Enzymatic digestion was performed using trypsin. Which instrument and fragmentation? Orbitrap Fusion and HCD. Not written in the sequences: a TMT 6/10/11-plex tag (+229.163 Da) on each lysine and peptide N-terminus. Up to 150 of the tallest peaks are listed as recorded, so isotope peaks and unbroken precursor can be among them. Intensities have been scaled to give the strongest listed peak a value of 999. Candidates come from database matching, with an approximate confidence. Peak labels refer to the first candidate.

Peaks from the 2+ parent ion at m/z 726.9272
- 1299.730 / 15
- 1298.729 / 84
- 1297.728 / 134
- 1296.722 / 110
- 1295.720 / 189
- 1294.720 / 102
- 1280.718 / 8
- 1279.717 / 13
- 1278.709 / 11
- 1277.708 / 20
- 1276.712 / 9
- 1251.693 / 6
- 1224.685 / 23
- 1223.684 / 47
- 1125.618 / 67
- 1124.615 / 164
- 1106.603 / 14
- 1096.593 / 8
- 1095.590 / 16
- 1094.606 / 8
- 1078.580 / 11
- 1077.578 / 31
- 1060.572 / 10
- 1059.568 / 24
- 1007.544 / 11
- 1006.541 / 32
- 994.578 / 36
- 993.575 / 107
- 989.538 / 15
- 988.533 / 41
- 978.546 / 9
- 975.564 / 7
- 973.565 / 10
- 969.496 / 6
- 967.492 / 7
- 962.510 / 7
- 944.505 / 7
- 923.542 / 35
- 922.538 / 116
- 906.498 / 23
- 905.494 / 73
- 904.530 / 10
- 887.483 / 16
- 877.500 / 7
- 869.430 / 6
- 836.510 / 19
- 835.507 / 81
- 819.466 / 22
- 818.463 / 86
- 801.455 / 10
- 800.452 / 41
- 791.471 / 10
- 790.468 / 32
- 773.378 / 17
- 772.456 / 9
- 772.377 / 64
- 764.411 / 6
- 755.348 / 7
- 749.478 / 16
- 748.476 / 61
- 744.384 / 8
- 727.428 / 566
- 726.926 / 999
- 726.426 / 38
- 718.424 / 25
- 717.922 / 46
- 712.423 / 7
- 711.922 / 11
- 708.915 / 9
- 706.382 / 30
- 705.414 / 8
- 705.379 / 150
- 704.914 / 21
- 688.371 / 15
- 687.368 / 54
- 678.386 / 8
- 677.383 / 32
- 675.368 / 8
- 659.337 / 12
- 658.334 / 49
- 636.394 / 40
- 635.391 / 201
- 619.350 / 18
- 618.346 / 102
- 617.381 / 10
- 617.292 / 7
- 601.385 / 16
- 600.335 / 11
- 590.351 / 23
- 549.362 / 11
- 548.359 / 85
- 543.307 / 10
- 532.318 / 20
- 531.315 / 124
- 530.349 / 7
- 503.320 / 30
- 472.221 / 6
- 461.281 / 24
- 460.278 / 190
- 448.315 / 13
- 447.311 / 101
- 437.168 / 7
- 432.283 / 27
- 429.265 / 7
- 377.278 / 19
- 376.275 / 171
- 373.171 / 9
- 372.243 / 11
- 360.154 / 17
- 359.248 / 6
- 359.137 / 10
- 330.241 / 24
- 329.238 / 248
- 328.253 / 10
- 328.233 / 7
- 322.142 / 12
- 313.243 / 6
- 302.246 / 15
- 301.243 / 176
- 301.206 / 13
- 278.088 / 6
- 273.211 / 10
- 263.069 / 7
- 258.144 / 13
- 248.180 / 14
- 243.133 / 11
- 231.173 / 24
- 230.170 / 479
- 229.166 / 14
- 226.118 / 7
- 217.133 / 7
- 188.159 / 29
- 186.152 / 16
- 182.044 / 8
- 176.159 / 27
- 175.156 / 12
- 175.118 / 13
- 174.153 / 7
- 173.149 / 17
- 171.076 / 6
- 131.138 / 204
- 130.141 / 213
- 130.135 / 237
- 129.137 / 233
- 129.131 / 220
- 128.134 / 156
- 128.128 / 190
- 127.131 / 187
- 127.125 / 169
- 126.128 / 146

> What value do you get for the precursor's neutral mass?
Result 1451.840 Da; calc: (m/z − 1.00728) × 2.

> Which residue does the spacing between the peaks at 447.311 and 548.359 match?
The residue mass of threonine (T) is 101.048, which matches the gap of 101.048.

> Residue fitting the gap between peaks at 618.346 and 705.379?
The step is 87.033; serine (S) has residue mass 87.032 and matches it.

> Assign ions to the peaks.
ion	m/z
y1	376.275
y2	447.311
y3	548.359
y4	635.391
y5	748.476
y6	835.507
y7	922.538
y8	993.575
y9	1124.615
b1	329.238
b2	460.278
b3	531.315
b4	618.346
b5	705.379
b6	818.463
b7	905.494
b8	1006.541
b9	1077.578
y1-NH3	359.248
y3-H2O	530.349
y4-H2O	617.381
y7-H2O	904.530
y8-H2O	975.564
y9-H2O	1106.603
b4-H2O	600.335
b5-H2O	687.368
b6-H2O	800.452
b7-H2O	887.483
b8-H2O	988.533
b9-H2O	1059.568
a1	301.243
a2	432.283
a3	503.320
a4	590.351
a5	677.383
a6	790.468
a7	877.500
a8	978.546
parent-H2O++	717.922
parent++	726.926
cleaved tag	230.170
reporter	126.128
reporter	127.125
reporter	127.131
reporter	128.128
reporter	128.134
reporter	129.131
reporter	129.137
reporter	130.135
reporter	130.141
reporter	131.138
cleaved tag isotope	231.173
a1 isotope	302.246
b1 isotope	330.241
y1 isotope	377.278
y2 isotope	448.315
b2 isotope	461.281
b3 isotope	532.318
y3 isotope	549.362
b4 isotope	619.350
y4 isotope	636.394
a5 isotope	678.386
b5-H2O isotope	688.371
b5 isotope	706.382
parent-H2O++ isotope	718.424
parent++ isotope	727.428
y5 isotope	749.478
a6 isotope	791.471
b6-H2O isotope	801.455
b6 isotope	819.466
y6 isotope	836.510
b7 isotope	906.498
y7 isotope	923.542
b8-H2O isotope	989.538
y8 isotope	994.578
b8 isotope	1007.544
b9-H2O isotope	1060.572
b9 isotope	1078.580
y9 isotope	1125.618

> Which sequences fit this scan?
VMASSISTAK
Match confidence: 99%
Other possibilities: nothing close

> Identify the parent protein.
3'(2'),5'-bisphosphate nucleotidase 1 (Dmel\CG7789, Q9VAG9), residues 11 to 20.